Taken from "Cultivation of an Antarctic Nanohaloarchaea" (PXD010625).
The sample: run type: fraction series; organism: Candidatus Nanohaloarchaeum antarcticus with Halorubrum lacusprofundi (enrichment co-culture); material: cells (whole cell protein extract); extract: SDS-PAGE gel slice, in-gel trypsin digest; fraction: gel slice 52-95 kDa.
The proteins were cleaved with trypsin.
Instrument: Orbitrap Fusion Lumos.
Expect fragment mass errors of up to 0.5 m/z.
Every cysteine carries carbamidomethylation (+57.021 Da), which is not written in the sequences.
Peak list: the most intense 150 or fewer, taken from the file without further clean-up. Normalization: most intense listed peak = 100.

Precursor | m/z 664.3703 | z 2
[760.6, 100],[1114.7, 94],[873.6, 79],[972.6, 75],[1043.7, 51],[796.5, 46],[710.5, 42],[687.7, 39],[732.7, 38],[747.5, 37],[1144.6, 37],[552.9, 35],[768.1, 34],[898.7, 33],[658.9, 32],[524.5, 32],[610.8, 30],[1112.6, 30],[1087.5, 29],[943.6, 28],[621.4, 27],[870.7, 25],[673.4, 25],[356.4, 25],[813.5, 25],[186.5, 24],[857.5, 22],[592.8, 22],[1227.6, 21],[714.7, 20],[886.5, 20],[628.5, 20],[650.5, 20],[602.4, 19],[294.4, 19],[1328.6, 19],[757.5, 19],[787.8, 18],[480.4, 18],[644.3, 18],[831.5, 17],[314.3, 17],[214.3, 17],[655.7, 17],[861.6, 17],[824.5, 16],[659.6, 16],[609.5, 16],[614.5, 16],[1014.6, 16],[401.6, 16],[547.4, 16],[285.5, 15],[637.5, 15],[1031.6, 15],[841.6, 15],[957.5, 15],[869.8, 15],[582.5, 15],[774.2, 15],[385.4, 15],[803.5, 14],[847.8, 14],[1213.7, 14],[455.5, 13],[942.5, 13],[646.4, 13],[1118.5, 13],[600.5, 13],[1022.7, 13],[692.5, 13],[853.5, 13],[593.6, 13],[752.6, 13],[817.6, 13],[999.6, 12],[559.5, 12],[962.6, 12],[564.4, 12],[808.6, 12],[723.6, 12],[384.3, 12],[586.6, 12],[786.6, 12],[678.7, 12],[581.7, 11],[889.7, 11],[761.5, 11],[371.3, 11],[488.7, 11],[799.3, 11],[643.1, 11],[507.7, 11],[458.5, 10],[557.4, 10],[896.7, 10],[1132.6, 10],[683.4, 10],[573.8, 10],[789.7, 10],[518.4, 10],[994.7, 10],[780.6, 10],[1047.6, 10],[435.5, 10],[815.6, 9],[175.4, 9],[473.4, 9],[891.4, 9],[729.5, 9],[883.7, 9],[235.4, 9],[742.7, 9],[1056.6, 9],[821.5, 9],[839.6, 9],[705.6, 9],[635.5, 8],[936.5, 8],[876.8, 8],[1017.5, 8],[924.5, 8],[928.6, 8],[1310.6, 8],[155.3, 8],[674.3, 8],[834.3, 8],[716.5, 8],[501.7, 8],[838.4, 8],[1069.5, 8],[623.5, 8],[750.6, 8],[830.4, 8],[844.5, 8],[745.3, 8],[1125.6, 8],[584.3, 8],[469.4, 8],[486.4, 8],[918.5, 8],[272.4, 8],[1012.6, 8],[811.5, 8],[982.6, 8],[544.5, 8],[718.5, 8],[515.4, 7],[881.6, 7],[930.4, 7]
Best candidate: NVAAVLSAENLAR (prob. 0.99)
PTMs: none; Calculated monoisotopic mass: 1326.7256 Da; Precursor error: +0.4 ppm; Matched intensity: 21%; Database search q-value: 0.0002; Neutral mass: 1326.726 Da; Order not fixed by the main ion series: N10-R13
Assigned peaks: 356.4 b4, 473.4 y4, 584.3 y5-H2O, 602.4 y5, 637.5 b7-H2O, 655.7 parent-H2O^2, 673.4 y6, 674.3 y6 iso1, 760.6 y7, 761.5 y7 iso1, 873.6 y8, 972.6 y9, 1043.7 y10, 1114.7 y11, 1213.7 y12